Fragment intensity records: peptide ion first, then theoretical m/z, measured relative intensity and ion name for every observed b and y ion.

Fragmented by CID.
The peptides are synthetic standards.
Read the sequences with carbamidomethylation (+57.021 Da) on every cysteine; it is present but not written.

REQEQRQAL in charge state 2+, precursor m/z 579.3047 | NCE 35
1001.501 = 10 "y8"; 955.470 = 1 "b7"; 872.458 = 16 "y7"; 827.412 = 9 "b6";
744.400 = 3 "y6"; 671.311 = 20 "b5"; 615.357 = 70 "y5"; 543.252 = 100 "b4";
513.757 = 49 "b8^2"; 487.299 = 9 "y4"; 478.239 = 25 "b7^2"; 414.210 = 45 "b3";
336.159 = 1 "b5^2"; 331.198 = 1 "y3"; 286.151 = 11 "b2"; 272.130 = 1 "b4^2";
203.139 = 2 "y2"

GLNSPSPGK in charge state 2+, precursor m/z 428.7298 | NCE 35
710.347 = 3 "b8"; 686.347 = 100 "y7"; 653.325 = 2 "b7"; 572.304 = 49 "y6";
556.273 = 33 "b6"; 485.272 = 77 "y5"; 469.241 = 3 "b5"; 400.219 = 3 "y8^2";
388.219 = 8 "y4"; 372.188 = 42 "b4"; 343.677 = 31 "y7^2"; 301.187 = 45 "y3";
286.656 = 1 "y6^2"; 285.156 = 12 "b3"; 243.140 = 1 "y5^2"; 204.134 = 3 "y2";
171.113 = 30 "b2"; 147.113 = 3 "y1"

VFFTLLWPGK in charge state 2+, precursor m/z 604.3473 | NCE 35
1108.619 = 2 "y9"; 1061.582 = 1 "b9"; 1004.560 = 2 "b8"; 961.551 = 59 "y8";
907.508 = 50 "b7"; 814.482 = 20 "y7"; 721.428 = 69 "b6"; 713.434 = 13 "y6";
608.344 = 2 "b5"; 554.813 = 2 "y9^2"; 495.260 = 6 "b4"; 487.266 = 100 "y4";
481.279 = 11 "y8^2"; 394.213 = 5 "b3"; 357.221 = 1 "y6^2"; 301.187 = 71 "y3";
247.144 = 15 "b2"; 204.134 = 3 "y2"

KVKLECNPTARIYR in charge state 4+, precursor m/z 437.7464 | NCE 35
872.466 = 1 "b7"; 787.430 = 1 "b13^2"; 779.452 = 1 "y6"; 758.423 = 1 "b6";
696.856 = 23 "y11^2"; 678.405 = 1 "y5"; 649.356 = 1 "b11^2"; 640.314 = 8 "y10^2";
598.392 = 2 "b5"; 575.793 = 17 "y9^2"; 571.305 = 1 "b10^2"; 540.628 = 100 "y13^3";
535.787 = 5 "b9^2"; 507.605 = 39 "y12^3"; 495.778 = 25 "y8^2"; 485.263 = 1 "b8^2";
469.350 = 1 "b4"; 464.907 = 2 "y11^3"; 451.266 = 3 "y3"; 438.756 = 8 "y7^2";
433.240 = 2 "b11^3"; 427.212 = 3 "y10^3"; 390.230 = 6 "y6^2"; 384.198 = 4 "y9^3";
379.715 = 3 "b6^2"; 357.527 = 3 "b9^3"; 356.266 = 2 "b3"; 339.706 = 5 "y5^2";
338.182 = 12 "y2"; 330.854 = 2 "y8^3"; 323.844 = 1 "b8^3"; 304.187 = 1 "y4^2";
299.700 = 2 "b5^2"; 292.840 = 11 "y7^3"; 291.493 = 1 "b7^3"; 235.178 = 1 "b4^2";
228.171 = 2 "b2"; 226.806 = 1 "y5^3"; 226.137 = 1 "y3^2"; 203.127 = 1 "y4^3";
200.136 = 1 "b5^3"; 175.119 = 4 "y1"; 157.121 = 1 "b4^3"

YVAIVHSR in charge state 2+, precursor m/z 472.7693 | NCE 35
781.468 = 2 "y7"; 770.420 = 2 "b7"; 683.388 = 31 "b6"; 682.399 = 100 "y6";
611.362 = 24 "y5"; 546.329 = 5 "b5"; 498.278 = 52 "y4"; 447.260 = 13 "b4";
399.210 = 23 "y3"; 391.238 = 9 "y7^2"; 385.713 = 1 "b7^2"; 342.197 = 65 "b6^2";
341.703 = 65 "y6^2"; 334.176 = 24 "b3"; 306.185 = 2 "y5^2"; 263.139 = 29 "b2";
262.151 = 7 "y2"; 249.643 = 4 "y4^2"; 175.119 = 1 "y1"

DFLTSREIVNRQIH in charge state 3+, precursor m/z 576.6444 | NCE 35
1459.765 = 1 "b12"; 1352.739 = 1 "y11"; 1175.605 = 1 "b10"; 1061.563 = 1 "b9";
1008.559 = 1 "y8"; 962.494 = 3 "b8"; 879.516 = 1 "y7"; 849.410 = 12 "b7";
786.928 = 100 "b13^2"; 766.432 = 9 "y6"; 733.415 = 42 "y12^2"; 730.386 = 21 "b12^2";
720.367 = 4 "b6"; 676.873 = 63 "y11^2"; 667.363 = 31 "y5"; 666.357 = 54 "b11^2";
626.349 = 22 "y10^2"; 588.306 = 3 "b10^2"; 564.266 = 13 "b5"; 553.320 = 36 "y4";
531.285 = 10 "b9^2"; 477.234 = 5 "b4"; 440.262 = 15 "y7^2"; 425.209 = 5 "b7^2";
397.219 = 3 "y3"; 383.720 = 3 "y6^2"; 376.187 = 5 "b3"; 334.185 = 2 "y5^2";
277.164 = 1 "y4^2"; 269.161 = 3 "y2"; 263.103 = 12 "b2"; 199.113 = 1 "y3^2"

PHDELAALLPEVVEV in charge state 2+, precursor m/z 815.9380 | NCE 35
1533.816 = 1 "y14"; 1513.790 = 1 "b14"; 1396.757 = 1 "y13"; 1384.747 = 7 "b13";
1285.679 = 8 "b12"; 1281.730 = 1 "y12"; 1186.610 = 4 "b11"; 1152.688 = 1 "y11";
1057.568 = 1 "b10"; 1039.603 = 1 "y10"; 968.566 = 3 "y9"; 960.515 = 100 "b9";
897.529 = 4 "y8"; 847.431 = 49 "b8"; 784.445 = 38 "y7"; 767.412 = 1 "y14^2";
757.398 = 25 "b14^2"; 734.347 = 10 "b7"; 671.361 = 74 "y6"; 663.310 = 6 "b6";
643.343 = 12 "b12^2"; 593.809 = 3 "b11^2"; 592.273 = 2 "b5"; 574.308 = 1 "y5";
529.287 = 1 "b10^2"; 480.761 = 1 "b9^2"; 479.188 = 1 "b4"; 445.266 = 1 "y4";
424.219 = 1 "b8^2"; 367.677 = 1 "b7^2"; 350.146 = 1 "b3"; 346.197 = 1 "y3";
247.129 = 1 "y2"; 235.119 = 1 "b2"

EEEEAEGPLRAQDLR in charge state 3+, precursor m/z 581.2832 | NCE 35
1211.554 = 1 "b11"; 1140.517 = 1 "b10"; 984.416 = 1 "b9"; 968.564 = 1 "y8";
871.511 = 1 "y7"; 806.900 = 1 "y14^2"; 784.365 = 1 "b14^2"; 774.279 = 1 "b7";
758.427 = 1 "y6"; 742.379 = 18 "y13^2"; 727.823 = 11 "b13^2"; 717.257 = 2 "b6";
677.857 = 28 "y12^2"; 670.310 = 1 "b12^2"; 613.336 = 66 "y11^2"; 606.281 = 1 "b11^2";
602.326 = 6 "y5"; 588.215 = 1 "b5"; 531.289 = 2 "y4"; 517.178 = 1 "b4";
513.296 = 100 "y9^2"; 484.785 = 21 "y8^2"; 436.259 = 1 "y7^2"; 403.230 = 3 "y3";
388.135 = 1 "b3"; 379.717 = 9 "y6^2"; 301.666 = 1 "y5^2"; 288.203 = 37 "y2";
266.148 = 1 "y4^2"; 259.092 = 9 "b2"; 202.119 = 1 "y3^2"; 175.119 = 1 "y1"

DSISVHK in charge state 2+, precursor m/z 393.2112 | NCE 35
670.388 = 1 "y6"; 639.310 = 24 "b6"; 583.356 = 54 "y5"; 502.251 = 1 "b5";
470.272 = 100 "y4"; 403.182 = 3 "b4"; 383.240 = 13 "y3"; 335.698 = 62 "y6^2";
320.158 = 1 "b6^2"; 316.150 = 7 "b3"; 292.182 = 23 "y5^2"; 284.172 = 9 "y2";
203.066 = 20 "b2"; 147.113 = 23 "y1"

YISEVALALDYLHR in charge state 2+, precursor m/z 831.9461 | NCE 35
1488.773 = 15 "b13"; 1386.738 = 12 "y12"; 1351.714 = 5 "b12"; 1299.706 = 3 "y11";
1238.630 = 7 "b11"; 1170.663 = 17 "y10"; 1075.567 = 10 "b10"; 1071.595 = 78 "y9";
1000.557 = 52 "y8"; 960.540 = 14 "b9"; 887.473 = 100 "y7"; 847.456 = 20 "b8";
816.436 = 87 "y6"; 776.419 = 26 "b7"; 750.414 = 10 "y13^2"; 703.352 = 60 "y5";
693.872 = 45 "y12^2"; 663.335 = 24 "b6"; 650.356 = 5 "y11^2"; 592.298 = 26 "b5";
588.325 = 48 "y4"; 585.835 = 6 "y10^2"; 536.301 = 6 "y9^2"; 493.229 = 6 "b4";
444.240 = 2 "y7^2"; 425.262 = 12 "y3"; 364.187 = 2 "b3"; 312.178 = 15 "y2";
277.155 = 3 "b2"